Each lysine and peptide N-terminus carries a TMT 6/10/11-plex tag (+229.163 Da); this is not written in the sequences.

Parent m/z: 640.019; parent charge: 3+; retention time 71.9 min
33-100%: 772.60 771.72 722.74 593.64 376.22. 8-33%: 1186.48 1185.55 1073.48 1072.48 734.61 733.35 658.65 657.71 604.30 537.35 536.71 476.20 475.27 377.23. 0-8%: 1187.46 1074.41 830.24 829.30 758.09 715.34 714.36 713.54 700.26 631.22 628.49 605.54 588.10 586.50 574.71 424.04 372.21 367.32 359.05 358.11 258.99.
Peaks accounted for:
y1	376.22
y2	475.27
y3	604.30
y4	733.35
y4^2	367.32
b4	700.26
b5	829.30
b7	1072.48
b8	1185.55
b8^2	593.64
b10^2	722.74
b11^2	771.72
y1 13C	377.23
y2 13C	476.20
b5 13C	830.24
b7 13C	1073.48
b8 13C	1186.48
Likeliest peptide: IEDLENEIEEVK
Conf.: 99%
Chemical formula: C78[13C]8H142N16[15N]2O30 | Theoretical neutral mass: 1917.0348 Da | Matched intensity: 65% | Cleavages seen: 7 of 11 | Protein match: Centromere protein H (CENPH, Q9H3R5) | Protein positions: 82-93 | Organism: Homo sapiens | Residues the ladder does not order: I1-L4, N6-E7

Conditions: The sample is from Homo sapiens. Experimental condition: material: nuclear lysate; extract: streptavidin enrichment of biotin-tagged chromatin proteins. The enzyme used for digestion was trypsin. Which instrument and fragmentation? LTQ Orbitrap and CID. Fragment tolerance: 0.5 m/z.